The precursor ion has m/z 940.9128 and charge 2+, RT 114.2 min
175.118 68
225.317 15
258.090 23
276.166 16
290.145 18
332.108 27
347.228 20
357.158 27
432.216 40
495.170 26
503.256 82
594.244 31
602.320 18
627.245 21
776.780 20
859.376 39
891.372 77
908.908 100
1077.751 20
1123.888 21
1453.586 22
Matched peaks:
175.118  y1 +R
290.145  y2 +D
432.216  y4 +AA
503.256  y5 +A
602.320  y6 +V
891.372  y17^2
357.158  b3 +VPC[Carbamidomethyl]
859.376  y17-64^2
908.908  precursor-64^2
258.090  internal PC[Carbamidomethyl]
332.108  internal DSE
Best match: VPC[Carbamidomethyl]ATDSEM[Oxidation]NSAVAAADR
Reliability: strong
Mods: carbamidomethylation on C3 and oxidation on M9; Matched intensity: 71%; Backbone bonds with an ion: 7 of 17; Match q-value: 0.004; Observed mass: 1879.811 Da

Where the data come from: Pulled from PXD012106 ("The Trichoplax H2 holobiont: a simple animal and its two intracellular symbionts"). The sample material stems from Trichoplax sp. H2. Recorded for this sample: material: whole animals. The proteins were cleaved with trypsin. How were the spectra acquired? On Q Exactive, using HCD.